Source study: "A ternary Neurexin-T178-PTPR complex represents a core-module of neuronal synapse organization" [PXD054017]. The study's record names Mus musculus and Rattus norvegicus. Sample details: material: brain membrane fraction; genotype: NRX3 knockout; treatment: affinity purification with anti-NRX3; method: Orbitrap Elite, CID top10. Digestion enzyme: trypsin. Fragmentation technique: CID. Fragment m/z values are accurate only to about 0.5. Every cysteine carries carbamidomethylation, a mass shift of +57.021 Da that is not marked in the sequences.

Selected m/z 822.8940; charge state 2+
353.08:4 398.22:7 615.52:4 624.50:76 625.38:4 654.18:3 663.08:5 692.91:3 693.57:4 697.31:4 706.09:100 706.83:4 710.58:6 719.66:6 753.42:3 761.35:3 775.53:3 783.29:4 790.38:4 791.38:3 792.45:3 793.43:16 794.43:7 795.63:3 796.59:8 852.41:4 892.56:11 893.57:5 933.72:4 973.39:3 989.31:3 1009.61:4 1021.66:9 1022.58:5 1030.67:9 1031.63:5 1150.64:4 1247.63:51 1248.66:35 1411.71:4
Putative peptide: SFYPEEVS(fo)SMVLTK 0.30
Observed mass: 1643.773 Da
Fragment assignments:
353.08 4 unassigned
398.22 7 b3
615.52 4 unassigned
624.50 76 y11^2
625.38 4 unassigned
654.18 3 unassigned
663.08 5 unassigned
692.91 3 unassigned
693.57 4 unassigned
697.31 4 unassigned
706.09 100 y12^2
706.83 4 unassigned
710.58 6 unassigned
719.66 6 unassigned
753.42 3 b6
761.35 3 unassigned
775.53 3 y7-18
783.29 4 unassigned
790.38 4 unassigned
791.38 3 unassigned
792.45 3 unassigned
793.43 16 y7
794.43 7 y7 M+1
795.63 3 unassigned
796.59 8 unassigned
852.41 4 b7
892.56 11 y8
893.57 5 y8 M+1
933.72 4 unassigned
973.39 3 unassigned
989.31 3 unassigned
1009.61 4 unassigned
1021.66 9 y9
1022.58 5 y9 M+1
1030.67 9 unassigned
1031.63 5 unassigned
1150.64 4 y10
1247.63 51 y11
1248.66 35 y11 M+1
1411.71 4 unassigned